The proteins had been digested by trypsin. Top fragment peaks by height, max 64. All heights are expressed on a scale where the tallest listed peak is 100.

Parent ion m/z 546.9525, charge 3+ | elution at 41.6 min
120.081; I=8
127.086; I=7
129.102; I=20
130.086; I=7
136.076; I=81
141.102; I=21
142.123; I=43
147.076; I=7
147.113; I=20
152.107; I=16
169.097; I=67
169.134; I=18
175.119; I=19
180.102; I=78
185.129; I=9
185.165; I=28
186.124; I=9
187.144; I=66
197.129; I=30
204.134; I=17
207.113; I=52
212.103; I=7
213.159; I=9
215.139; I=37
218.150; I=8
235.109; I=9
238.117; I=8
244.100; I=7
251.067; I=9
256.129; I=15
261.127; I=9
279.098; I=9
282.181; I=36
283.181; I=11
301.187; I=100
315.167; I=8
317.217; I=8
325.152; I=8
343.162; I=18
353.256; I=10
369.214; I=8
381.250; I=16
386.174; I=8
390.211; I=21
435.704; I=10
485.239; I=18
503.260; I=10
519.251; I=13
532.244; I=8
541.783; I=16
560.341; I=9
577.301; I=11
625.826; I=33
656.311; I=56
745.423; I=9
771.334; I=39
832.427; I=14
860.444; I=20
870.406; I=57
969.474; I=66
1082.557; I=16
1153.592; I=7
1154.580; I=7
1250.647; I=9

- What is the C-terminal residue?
  That is arginine (R).

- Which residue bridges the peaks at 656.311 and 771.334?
  The difference is 115.023, which corresponds to aspartate (D), residue mass 115.027.

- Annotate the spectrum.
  [(175.119, "y1"), (390.211, "y4"), (519.251, "y5"), (656.311, "y6"), (771.334, "y7"), (386.174, "y7(2+)"), (870.406, "y8"), (435.704, "y8(2+)"), (969.474, "y9"), (485.239, "y9(2+)"), (1082.557, "y10"), (541.783, "y10(2+)"), (1153.592, "y11"), (577.301, "y11(2+)"), (1250.647, "y12"), (625.826, "y12(2+)"), (215.139, "b2"), (197.129, "b2-H2O"), (187.144, "a2"), (238.117, "int(SPA-H2O)"), (256.129, "int(SPA)"), (282.181, "int(PAI)"), (343.162, "int(SSPA)"), (369.214, "int(SPAI)"), (381.250, "int(PAIV)")]

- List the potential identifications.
  LTSSPAIVVDHESAGR
Reliability: high, 99%